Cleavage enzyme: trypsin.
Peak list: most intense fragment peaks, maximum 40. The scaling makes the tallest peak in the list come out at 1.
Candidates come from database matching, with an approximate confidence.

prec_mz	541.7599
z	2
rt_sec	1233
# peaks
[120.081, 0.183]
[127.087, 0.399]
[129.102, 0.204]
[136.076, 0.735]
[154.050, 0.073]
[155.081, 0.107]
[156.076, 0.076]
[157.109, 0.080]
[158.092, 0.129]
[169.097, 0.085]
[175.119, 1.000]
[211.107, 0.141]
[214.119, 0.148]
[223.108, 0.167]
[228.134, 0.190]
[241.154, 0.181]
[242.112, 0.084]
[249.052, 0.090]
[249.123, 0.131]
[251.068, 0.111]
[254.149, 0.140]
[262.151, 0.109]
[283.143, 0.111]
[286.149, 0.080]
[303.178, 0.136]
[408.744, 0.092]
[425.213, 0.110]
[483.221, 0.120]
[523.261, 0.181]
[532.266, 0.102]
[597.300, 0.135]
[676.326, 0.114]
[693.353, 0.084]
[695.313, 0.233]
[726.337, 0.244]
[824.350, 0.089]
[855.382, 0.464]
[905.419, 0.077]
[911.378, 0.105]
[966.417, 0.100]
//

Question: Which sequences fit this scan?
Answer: VQEEATYSR
Match confidence: 0.99
Lower-ranked matches: none

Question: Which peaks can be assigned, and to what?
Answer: 136.08 (Imm-Y), 157.11 (y1-H2O+), 158.09 (y1-NH3+), 175.12 (y1+), 211.11 (b2-NH3+), 228.13 (b2+), 262.15 (y2+), 425.21 (y3+), 483.22 (y8-H2O++), 597.30 (y5+), 726.34 (y6+), 855.38 (y7+), 966.42 (y8-NH3+)